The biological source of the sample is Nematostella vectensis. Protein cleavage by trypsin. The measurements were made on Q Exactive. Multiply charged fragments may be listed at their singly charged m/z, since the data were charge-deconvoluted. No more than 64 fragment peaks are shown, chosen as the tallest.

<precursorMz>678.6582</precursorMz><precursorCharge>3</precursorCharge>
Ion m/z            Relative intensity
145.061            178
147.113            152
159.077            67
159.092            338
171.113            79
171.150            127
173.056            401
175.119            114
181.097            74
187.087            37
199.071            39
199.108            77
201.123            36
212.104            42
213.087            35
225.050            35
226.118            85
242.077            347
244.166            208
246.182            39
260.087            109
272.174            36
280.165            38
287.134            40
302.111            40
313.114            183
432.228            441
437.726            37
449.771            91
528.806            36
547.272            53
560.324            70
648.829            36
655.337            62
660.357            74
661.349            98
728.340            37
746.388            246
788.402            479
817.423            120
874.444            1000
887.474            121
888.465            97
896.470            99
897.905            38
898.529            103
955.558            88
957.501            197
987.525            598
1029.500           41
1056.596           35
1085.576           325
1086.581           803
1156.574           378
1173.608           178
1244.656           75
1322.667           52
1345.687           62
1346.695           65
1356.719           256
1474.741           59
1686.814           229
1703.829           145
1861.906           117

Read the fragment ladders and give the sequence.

Precursor m/z = 678.6582, charge = 3+, neutral mass = 2032.953 Da.

y series, reading in from the C-terminus, initial value water plus a proton (19.018):
y1 147.113: +128.095 = K
y? 432.228: +285.115 = an unassigned stretch
y? 560.324: +128.096 = K
y? 746.388: +186.064 = a gap that could be W, or A + D, or E + G
y? 817.423: +71.035 = A
y? 874.444: +57.021 = G
y? 987.525: +113.081 = L/I
y? 1173.608: +186.083 = W
y? 1244.656: +71.048 = A
y? 1345.687: +101.031 = T
y? 1474.741: +129.054 = E
y? 1703.829: +229.088 = a gap that could be D + N, or Q + T
y? 1861.906: +158.077 = a gap that could be A + S, or G + T
Gap from the last y ion to MH+: 172.05 = a gap that could be D + G

b-ion ladder, read starting at the N-terminus, from a single proton (1.007):
b? 173.056: +172.049 = a gap that could be D + G
b? 260.087: +87.031 = S

Given the precursor mass, the b ion at 260.087 and the y ion at 1703.829 break bonds that are 71.05 apart: A

Result: (172.049 Da)SA(229.088 Da)ETAWLGA(186.064 Da)K(285.115 Da)K, incomplete where a mass is shown. Each L may be isoleucine.

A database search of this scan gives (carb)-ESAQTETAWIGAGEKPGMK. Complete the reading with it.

(carb)-E accounts for the 172.049 gap (calc. 172.048).
QT accounts for the 229.088 gap (calc. 229.106).
GE accounts for the 186.064 gap (calc. 186.064).
PGM accounts for the 285.115 gap (calc. 285.115).
Peptide mass: 2032.952 Da (calculated).

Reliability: very likely
Annotated peaks:
- 147.113: y1
- 432.228: y4
- 560.324: y5
- 746.388: y7
- 817.423: y8
- 874.444: y9
- 437.726: y9²⁺
- 987.525: y10
- 1173.608: y11
- 1244.656: y12
- 1345.687: y13
- 1474.741: y14
- 788.402: y15²⁺
- 1703.829: y16
- 1861.906: y18
- 173.056: b1
- 260.087: b2
- 1156.574: y11-NH3
- 1686.814: y16-NH3
- 242.077: b2-H2O
- 313.114: b3-H2O
- 145.061: a1
- 159.077: SA internal
- 171.113: IG internal
- 287.134: SAQ internal
- 159.092: immonium W
- 1346.695: y13 iso1